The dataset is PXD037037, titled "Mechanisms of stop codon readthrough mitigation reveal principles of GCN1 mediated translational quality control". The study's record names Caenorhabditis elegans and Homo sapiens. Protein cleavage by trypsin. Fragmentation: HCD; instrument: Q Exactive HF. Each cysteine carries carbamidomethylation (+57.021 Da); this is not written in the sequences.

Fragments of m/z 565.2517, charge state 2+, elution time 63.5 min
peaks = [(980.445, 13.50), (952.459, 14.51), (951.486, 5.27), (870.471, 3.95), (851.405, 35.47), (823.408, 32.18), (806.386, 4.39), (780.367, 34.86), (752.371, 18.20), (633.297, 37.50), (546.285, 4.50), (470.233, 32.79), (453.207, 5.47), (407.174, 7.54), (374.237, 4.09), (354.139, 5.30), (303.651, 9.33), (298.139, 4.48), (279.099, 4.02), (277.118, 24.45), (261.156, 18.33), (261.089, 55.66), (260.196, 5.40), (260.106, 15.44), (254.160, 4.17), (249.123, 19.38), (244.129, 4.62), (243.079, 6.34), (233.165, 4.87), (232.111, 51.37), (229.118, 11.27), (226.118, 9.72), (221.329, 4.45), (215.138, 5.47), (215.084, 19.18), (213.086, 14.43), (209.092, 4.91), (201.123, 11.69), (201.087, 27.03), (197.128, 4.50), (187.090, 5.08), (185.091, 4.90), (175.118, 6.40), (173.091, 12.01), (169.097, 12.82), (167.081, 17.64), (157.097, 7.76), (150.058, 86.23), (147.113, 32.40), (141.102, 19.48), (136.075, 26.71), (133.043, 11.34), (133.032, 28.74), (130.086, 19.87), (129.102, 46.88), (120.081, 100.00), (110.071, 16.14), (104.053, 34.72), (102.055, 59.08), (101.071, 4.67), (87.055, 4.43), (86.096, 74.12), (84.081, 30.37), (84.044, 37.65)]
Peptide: RPTDYFAEM, probability 0.99
Theoretical neutral mass: 1128.4910 Da; Intensity explained: 48%; Cleavages seen: 6 of 8; Protein match: Probable rRNA-processing protein EBP2 (EBNA1BP2, Q99848); Residues: 132-140; Protein's organism: Homo sapiens; Measured neutral mass: 1128.489 Da; Termini: one end was not made by the enzyme; Order not fixed by the main ion series: R1-P2, T3-D4
Matched peaks:
ion	m/z
imm E-H2O	84.044
imm E	102.055
imm M	104.053
imm F	120.081
imm Y	136.075
y1	150.058
b2	254.160
y2-H2O	261.089
y2	279.099
b4-NH3	453.207
b4	470.233
b5	633.297
a6	752.371
b6	780.367
a7	823.408
b7	851.405
b8	980.445